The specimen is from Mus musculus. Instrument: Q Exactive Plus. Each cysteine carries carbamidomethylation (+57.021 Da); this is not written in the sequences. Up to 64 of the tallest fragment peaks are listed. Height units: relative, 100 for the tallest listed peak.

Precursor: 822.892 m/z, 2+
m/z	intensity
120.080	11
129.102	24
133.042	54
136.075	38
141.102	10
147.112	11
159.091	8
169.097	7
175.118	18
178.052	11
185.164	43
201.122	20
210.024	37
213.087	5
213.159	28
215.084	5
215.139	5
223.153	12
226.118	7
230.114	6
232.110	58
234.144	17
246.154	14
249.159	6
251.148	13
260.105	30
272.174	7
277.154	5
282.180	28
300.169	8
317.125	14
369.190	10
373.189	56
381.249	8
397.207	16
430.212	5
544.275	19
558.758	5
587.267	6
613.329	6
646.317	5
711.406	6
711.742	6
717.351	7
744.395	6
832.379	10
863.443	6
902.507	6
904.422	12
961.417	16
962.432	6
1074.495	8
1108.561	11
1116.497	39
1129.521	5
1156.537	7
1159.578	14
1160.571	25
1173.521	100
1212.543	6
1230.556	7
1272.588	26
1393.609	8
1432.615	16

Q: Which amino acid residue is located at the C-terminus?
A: Lysine, i.e. K.

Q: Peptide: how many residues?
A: 14 residues in total.

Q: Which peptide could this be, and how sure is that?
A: LVCVGPDCSLFYSK, very high

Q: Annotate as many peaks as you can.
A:
  120.080 F immonium
  129.102 y1-H2O
  133.042 C(cam) immonium
  136.075 Y immonium
  147.112 y1
  185.164 a2
  201.122 int SL
  213.087 int PD
  213.159 b2
  232.110 int VC-CO
  234.144 y2
  260.105 int VC
  317.125 int CVG
  373.189 b3
  397.207 y3
  544.275 y4
  558.758 y9++
  587.267 y10++
  744.395 y6
  904.422 y7
  1116.497 y9
  1173.521 y10
  1230.556 b11-H2O
  1272.588 y11
  1432.615 y12

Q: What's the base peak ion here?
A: m/z 1173.521 is y10: the last 10 residues (GPDCSLFYSK), charge 1+.

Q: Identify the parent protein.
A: Cysteine-rich DPF motif domain-containing protein 1 (Cdpf1, Q8R3A2), residues 70 to 83.

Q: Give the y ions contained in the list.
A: y1, y2, y3, y4, y6, y7, y9, y10, y11 and y12.